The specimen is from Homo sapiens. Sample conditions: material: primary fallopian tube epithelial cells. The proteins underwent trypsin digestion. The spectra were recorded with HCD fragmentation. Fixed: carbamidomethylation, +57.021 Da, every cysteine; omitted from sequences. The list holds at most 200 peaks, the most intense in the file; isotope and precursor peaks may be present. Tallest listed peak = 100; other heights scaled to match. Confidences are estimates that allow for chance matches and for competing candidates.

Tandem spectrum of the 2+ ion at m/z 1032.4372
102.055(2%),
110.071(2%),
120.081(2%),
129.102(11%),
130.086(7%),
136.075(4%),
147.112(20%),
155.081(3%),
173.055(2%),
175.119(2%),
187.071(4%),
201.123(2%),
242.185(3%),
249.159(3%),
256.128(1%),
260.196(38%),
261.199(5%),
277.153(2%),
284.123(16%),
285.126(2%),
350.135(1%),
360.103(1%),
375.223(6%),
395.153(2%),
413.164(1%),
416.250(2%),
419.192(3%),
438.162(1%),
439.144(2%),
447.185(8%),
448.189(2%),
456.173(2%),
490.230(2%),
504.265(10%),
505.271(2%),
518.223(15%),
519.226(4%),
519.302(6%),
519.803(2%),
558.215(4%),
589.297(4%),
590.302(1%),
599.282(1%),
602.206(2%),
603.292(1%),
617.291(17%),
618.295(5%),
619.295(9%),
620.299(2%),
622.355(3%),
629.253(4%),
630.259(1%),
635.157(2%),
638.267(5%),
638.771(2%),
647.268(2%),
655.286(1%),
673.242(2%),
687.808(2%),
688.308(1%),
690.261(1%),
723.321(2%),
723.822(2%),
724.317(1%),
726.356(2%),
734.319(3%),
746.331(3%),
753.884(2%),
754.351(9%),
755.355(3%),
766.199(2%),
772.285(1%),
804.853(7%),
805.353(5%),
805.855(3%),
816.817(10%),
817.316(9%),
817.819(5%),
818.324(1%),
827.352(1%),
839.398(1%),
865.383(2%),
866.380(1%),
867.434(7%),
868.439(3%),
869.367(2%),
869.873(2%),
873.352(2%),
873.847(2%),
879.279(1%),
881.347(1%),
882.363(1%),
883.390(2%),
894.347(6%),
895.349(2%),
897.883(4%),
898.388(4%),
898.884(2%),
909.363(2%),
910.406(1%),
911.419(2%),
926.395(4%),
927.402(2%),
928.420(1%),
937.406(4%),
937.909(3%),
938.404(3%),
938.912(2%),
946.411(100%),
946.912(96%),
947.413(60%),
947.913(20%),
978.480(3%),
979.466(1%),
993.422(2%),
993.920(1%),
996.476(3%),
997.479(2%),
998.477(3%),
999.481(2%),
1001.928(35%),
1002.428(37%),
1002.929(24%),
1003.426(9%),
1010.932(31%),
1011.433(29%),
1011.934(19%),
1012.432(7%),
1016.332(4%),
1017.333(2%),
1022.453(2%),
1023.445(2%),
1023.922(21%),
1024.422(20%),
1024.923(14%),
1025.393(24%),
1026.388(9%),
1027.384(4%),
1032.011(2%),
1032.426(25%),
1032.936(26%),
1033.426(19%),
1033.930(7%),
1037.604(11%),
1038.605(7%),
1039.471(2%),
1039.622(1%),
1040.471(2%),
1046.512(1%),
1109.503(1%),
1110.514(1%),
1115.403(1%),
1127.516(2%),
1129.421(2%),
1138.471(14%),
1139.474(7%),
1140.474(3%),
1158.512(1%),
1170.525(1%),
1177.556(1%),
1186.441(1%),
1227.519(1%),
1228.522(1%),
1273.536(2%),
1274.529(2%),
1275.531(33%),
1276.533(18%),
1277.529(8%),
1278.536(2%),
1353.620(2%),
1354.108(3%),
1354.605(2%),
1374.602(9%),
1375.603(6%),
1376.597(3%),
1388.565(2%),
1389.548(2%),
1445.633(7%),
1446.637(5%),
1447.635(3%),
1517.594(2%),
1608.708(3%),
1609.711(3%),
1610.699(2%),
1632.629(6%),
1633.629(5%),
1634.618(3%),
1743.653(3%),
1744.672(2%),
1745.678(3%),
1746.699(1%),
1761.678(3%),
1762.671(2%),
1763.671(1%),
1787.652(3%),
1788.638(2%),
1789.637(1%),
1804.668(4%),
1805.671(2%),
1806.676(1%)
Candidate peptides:
  (carb)-EPGEYAVHIMCDDEDIK (0.99)
Molecular formula: C86H130N22O33S2; Monoisotopic mass: 2062.8612 Da; Explained intensity: 60%; Bonds covered: 16 of 16; Protein match: Filamin-B (FLNB, O75369); Organism: Homo sapiens; Observed mass: 2062.860 Da; Order taken from the database: none
Fragment annotation: immonium E at 102.055, immonium H at 110.071, y(1)-H2O+ at 129.102, y(1)-NH3+ at 130.086, immonium Y at 136.075, y(1)+ at 147.112, int(PG) at 155.081, b(1)+ at 173.055, int(GE) at 187.071, y(2)-H2O+ at 242.185, y(2)+ at 260.196, y(2)+ M+1 at 261.199, int(PGE) at 284.123, int(PGE) M+1 at 285.126, int(GEY) at 350.135, int(DDE) at 360.103, y(3)+ at 375.223, b(4)-H2O+ at 438.162, int(PGEY) at 447.185, int(PGEY) M+1 at 448.189, b(4)+ at 456.173, y(4)+ at 504.265, y(4)+ M+1 at 505.271, int(PGEYA) at 518.223, int(PGEYA) M+1 at 519.226, int(PGEYAV) at 617.291, int(PGEYAV) M+1 at 618.295, y(5)+ at 619.295, y(5)+ M+1 at 620.299, y(10)++ at 638.267, y(10)++ M+1 at 638.771, y(11)++ at 687.808, y(11)++ M+1 at 688.308, y(12)++ at 723.321, y(12)++ M+1 at 723.822, y(12)++ M+2 at 724.317, y(6)+ at 734.319, y(13)++ at 804.853, y(13)++ M+1 at 805.353, y(13)++ M+2 at 805.855, y(14)++ at 869.367, y(14)++ M+1 at 869.873, y(7)+ at 894.347, y(7)+ M+1 at 895.349, y(15)++ at 897.883, y(15)++ M+1 at 898.388, y(15)++ M+2 at 898.884, b(8)+ at 926.395, b(8)+ M+1 at 927.402, y(16)-H2O++ at 937.406, y(16)-H2O++ M+1 at 937.909, y(16)-H2O++ M+2 at 938.404, y(16)-H2O++ M+3 at 938.912, y(16)++ at 946.411, y(16)++ M+1 at 946.912, y(16)++ M+2 at 947.413, y(16)++ M+3 at 947.913, parent-NH3++ at 1023.922, parent-NH3++ M+1 at 1024.422, parent-NH3++ M+2 at 1024.923, y(8)+ at 1025.393, y(8)+ M+1 at 1026.388, y(8)+ M+2 at 1027.384, b(9)+ at 1039.471, b(9)+ M+1 at 1040.471, y(9)+ at 1138.471, y(9)+ M+1 at 1139.474, y(9)+ M+2 at 1140.474, b(10)+ at 1170.525, y(10)+ at 1275.531, y(10)+ M+1 at 1276.533, y(10)+ M+2 at 1277.529, y(10)+ M+3 at 1278.536, y(11)+ at 1374.602, y(11)+ M+1 at 1375.603, y(11)+ M+2 at 1376.597, y(12)+ at 1445.633, y(12)+ M+1 at 1446.637, y(12)+ M+2 at 1447.635, y(13)+ at 1608.708, y(13)+ M+1 at 1609.711, b(15)+ at 1804.668, b(15)+ M+1 at 1805.671, b(15)+ M+2 at 1806.676